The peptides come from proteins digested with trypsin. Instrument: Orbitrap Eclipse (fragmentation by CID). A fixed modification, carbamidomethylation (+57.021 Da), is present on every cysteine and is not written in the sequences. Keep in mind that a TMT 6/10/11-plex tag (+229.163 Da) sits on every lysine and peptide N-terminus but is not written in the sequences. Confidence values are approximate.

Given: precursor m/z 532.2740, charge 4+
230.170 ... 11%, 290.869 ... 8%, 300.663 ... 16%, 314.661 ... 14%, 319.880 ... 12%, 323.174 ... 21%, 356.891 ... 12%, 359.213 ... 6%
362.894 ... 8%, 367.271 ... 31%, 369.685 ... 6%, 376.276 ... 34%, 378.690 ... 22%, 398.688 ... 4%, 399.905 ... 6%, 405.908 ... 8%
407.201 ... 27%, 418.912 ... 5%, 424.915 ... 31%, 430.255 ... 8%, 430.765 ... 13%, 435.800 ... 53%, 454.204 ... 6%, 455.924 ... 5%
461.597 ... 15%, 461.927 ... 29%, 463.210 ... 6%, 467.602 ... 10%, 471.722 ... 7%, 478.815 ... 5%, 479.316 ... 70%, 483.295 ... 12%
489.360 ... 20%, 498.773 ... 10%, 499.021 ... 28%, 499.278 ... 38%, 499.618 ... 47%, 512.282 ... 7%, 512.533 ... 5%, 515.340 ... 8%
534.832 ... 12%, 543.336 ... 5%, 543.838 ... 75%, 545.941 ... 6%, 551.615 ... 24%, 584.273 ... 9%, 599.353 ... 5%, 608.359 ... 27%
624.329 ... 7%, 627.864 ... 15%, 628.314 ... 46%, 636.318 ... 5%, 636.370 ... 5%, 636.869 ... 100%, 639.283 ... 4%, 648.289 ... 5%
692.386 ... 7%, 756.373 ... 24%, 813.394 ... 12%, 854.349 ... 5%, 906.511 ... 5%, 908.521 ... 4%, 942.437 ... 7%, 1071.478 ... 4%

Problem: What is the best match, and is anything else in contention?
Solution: EAS(ph)EQGEESHKK (confidence 99%)

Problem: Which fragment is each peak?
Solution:
* 230.170 = intact tag
* 290.869 = y3+++
* 319.880 = y4+++
* 359.213 = b1+
* 362.894 = y5+++
* 367.271 = y2++
* 376.276 = y1+
* 405.908 = y6+++
* 424.915 = y7+++
* 430.255 = b2+
* 435.800 = y3++
* 467.602 = y8+++
* 479.316 = y4++
* 534.832 = y5-H2O++
* 543.838 = y5++
* 584.273 = b11+++
* 599.353 = y6-H2O++
* 608.359 = y6++
* 627.864 = y7-H2O++
* 628.314 = b4-H3PO4+
* 636.869 = y7++
* 648.289 = b10-H3PO4++
* 692.386 = y8-NH3++
* 756.373 = b5-H3PO4+
* 813.394 = b6-H3PO4+
* 854.349 = b5+
* 942.437 = b7-H3PO4+
* 1071.478 = b8-H3PO4+

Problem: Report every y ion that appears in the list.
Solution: y1, y2, y3, y4, y5, y6, y7 and y8.

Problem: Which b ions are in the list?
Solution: b1, b2, b5 and b11.

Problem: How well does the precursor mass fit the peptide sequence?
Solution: The m/z calculates to 532.2738, so the error is +0.4 ppm.